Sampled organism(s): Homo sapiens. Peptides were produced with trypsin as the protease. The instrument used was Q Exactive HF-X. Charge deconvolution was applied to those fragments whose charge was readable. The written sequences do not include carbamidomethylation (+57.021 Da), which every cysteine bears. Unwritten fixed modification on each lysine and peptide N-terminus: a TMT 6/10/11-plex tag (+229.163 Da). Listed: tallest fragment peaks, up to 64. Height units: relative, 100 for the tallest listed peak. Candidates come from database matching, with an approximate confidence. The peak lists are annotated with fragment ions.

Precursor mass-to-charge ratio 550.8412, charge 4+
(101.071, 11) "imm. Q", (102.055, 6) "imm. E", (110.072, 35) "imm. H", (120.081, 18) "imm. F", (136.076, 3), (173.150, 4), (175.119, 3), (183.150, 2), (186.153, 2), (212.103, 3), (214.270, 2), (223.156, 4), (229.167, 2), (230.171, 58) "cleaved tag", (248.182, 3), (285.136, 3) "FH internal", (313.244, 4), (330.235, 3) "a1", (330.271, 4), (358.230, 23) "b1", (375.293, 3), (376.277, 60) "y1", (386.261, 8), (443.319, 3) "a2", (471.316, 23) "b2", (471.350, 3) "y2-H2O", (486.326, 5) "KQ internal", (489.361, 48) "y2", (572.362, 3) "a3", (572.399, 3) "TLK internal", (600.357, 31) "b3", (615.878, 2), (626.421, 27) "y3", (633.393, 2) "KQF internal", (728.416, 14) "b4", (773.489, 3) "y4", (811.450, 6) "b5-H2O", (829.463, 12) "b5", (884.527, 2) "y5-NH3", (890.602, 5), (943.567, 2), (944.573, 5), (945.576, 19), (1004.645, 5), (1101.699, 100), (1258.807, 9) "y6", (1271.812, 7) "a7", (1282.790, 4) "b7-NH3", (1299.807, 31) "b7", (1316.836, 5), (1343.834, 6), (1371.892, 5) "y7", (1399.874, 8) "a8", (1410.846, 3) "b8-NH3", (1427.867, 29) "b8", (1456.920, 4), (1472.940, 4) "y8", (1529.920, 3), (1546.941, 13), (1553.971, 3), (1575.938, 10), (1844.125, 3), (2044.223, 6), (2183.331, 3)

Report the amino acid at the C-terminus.
Lysine (K).

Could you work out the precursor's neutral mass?
Evaluating 4 × (m/z − 1.00728) gives 2199.336 Da.

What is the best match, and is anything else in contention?
QLEQTLKQFHIK
Confidence: near certain, 99%

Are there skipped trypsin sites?
Missed sites: 1, after K7.